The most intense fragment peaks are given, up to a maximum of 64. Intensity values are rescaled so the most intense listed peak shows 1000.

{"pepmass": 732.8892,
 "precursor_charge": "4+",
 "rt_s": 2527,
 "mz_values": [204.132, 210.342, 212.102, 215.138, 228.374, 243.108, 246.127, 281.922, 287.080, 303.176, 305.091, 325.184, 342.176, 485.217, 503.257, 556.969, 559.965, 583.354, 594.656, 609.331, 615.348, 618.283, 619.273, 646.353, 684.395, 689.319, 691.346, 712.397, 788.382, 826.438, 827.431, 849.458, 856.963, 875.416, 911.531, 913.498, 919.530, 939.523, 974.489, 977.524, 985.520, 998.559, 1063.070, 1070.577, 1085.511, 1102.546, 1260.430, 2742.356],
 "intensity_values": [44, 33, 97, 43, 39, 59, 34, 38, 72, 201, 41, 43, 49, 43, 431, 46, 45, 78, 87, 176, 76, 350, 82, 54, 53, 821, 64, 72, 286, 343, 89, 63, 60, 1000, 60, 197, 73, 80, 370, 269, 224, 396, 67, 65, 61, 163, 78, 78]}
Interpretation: LRAEIENIKKQC(cam)QTLQVSVADAEQR with an M+1 precursor (prob. 0.90)
Calculated mass: 2926.5295 Da | From protein: Keratin, type II cytoskeletal 4 (KRT4, P19013) | Location: 365-389 | Protein's organism: Homo sapiens | Neutral mass: 2927.528 Da (M+1 peak)
Ion assignments:
875.416  y_8
689.319  y_6
503.257  y_4
974.489  y_9
618.283  y_5
826.438  b_7
788.382  y_7
977.524  b_16++
303.176  y_2
913.498  b_15++
609.331  b_15+++
1102.546  y_10
939.523  b_8
583.354  b_5
712.397  b_6
1070.577  b_18++
1085.511  y_10-NH3
911.531  a_8
856.963  b_14++
215.138  int(TL)

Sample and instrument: Species of origin: Homo sapiens. Conditions of this sample: material: urine; method: MStern blot, Q Exactive, 75 min gradient, DDA. The protease used was trypsin. The peptide ions were fragmented by HCD.